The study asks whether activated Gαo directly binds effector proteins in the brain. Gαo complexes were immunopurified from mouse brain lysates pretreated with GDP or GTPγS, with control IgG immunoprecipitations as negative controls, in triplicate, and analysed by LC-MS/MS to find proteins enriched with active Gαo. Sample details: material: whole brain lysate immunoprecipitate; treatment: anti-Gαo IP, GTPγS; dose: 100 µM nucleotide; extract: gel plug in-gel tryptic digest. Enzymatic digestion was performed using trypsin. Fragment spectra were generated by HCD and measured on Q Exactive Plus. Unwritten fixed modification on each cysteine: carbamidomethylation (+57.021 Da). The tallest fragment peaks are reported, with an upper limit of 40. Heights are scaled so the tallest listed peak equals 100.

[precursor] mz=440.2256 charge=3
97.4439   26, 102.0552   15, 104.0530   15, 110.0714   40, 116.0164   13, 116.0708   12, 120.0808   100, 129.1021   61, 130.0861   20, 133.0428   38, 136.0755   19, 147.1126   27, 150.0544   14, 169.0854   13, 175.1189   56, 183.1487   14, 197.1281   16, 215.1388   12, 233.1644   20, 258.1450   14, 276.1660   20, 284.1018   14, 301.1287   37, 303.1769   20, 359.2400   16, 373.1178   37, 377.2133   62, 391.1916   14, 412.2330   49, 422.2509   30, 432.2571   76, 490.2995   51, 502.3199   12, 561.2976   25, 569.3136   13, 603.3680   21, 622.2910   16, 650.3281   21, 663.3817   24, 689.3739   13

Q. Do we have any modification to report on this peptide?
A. No.

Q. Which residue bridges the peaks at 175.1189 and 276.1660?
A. It works out to 101.0471, which fits threonine (T) (residue mass 101.0477).

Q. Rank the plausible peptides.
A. YHPLSACLTTR (very high)

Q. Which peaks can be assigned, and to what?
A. {"y1": 175.12, "y2": 276.17, "y3": 377.21, "y4": 490.30, "y5": 650.33, "b2": 301.13, "immonium H": 110.07, "immonium C(cam)": 133.04, "immonium Y": 136.08}

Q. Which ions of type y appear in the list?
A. y1, y2, y3, y4 and y5.

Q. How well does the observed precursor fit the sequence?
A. That is an error of +3.8 ppm, since the calculated m/z is 440.2239.